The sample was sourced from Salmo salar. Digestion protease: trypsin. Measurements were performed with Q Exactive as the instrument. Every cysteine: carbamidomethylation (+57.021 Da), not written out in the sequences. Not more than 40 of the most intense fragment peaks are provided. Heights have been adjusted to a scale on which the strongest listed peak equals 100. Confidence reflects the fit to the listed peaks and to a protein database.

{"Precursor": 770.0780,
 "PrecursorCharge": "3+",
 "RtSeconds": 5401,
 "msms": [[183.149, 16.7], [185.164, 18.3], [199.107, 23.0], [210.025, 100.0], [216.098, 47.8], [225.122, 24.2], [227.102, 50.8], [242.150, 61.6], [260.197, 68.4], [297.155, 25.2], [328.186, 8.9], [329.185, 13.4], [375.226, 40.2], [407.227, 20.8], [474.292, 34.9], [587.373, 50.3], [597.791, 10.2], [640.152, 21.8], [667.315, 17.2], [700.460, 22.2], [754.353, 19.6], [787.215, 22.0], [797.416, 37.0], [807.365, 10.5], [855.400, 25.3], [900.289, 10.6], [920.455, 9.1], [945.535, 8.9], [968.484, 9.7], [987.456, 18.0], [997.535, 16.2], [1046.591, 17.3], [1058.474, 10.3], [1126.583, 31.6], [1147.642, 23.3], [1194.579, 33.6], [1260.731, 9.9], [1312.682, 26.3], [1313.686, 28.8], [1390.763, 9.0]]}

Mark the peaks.
260.197 y2 | 242.150 b2 | 587.373 y5 | 375.226 y3 | 474.292 y4 | 225.122 b2-17 | 1147.642 y10 | 700.460 y6 | 1046.591 y9 | 329.185 b3 | 1260.731 y11 | 945.535 y8 | 328.186 internal-IVD

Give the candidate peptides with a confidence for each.
LQSQYNGKELTTNMIIVDLK, probability 99%

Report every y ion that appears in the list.
y2, y3, y4, y5, y6, y8, y9, y10 and y11.